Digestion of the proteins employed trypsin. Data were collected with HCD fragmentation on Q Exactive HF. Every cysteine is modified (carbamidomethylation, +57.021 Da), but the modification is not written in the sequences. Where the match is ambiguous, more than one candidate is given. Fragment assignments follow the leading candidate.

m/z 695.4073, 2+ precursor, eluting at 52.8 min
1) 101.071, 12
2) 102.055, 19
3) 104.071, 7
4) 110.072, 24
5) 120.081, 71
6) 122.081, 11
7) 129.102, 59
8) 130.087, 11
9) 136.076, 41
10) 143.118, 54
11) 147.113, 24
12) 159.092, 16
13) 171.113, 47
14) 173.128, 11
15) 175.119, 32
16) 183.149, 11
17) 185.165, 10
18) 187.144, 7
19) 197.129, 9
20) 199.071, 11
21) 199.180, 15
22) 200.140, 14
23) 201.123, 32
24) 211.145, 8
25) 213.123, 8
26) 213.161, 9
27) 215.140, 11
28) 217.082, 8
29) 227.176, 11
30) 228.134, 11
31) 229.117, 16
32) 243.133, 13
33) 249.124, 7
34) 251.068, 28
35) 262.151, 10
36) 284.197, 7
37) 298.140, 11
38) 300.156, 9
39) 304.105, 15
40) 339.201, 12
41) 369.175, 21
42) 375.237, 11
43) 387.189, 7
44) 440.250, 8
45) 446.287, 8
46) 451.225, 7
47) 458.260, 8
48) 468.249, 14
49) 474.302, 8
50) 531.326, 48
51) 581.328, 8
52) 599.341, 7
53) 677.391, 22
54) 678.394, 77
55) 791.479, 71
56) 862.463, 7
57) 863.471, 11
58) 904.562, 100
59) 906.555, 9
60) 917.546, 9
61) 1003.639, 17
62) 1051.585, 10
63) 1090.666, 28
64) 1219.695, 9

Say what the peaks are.
175.119: y1 +R
262.151: y2 +S
375.237: y3 +L
474.302: y4 +V
531.326: y5 +G
678.394: y6 +F
791.479: y7 +L
904.562: y8 +L
1003.639: y9 +V
1090.666: y10 +S
1219.695: y11 +E
171.113: b2 +GL
300.156: b3 +E
387.189: b4 +S
599.341: b6 +VL
369.175: b4-18
468.249: b5-18
581.328: b6-18
143.118: a2
173.128: LS-28 internal
185.165: VL-28 internal
199.071: ES-18 internal
199.180: LL-28 internal
201.123: LS internal
213.161: VL internal
215.140: LE-28 internal
217.082: ES internal
227.176: LL internal
243.133: LE internal
102.055: E immonium
120.081: F immonium

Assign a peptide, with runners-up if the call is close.
1. GLESVLLFGVLSR (confidence 99%)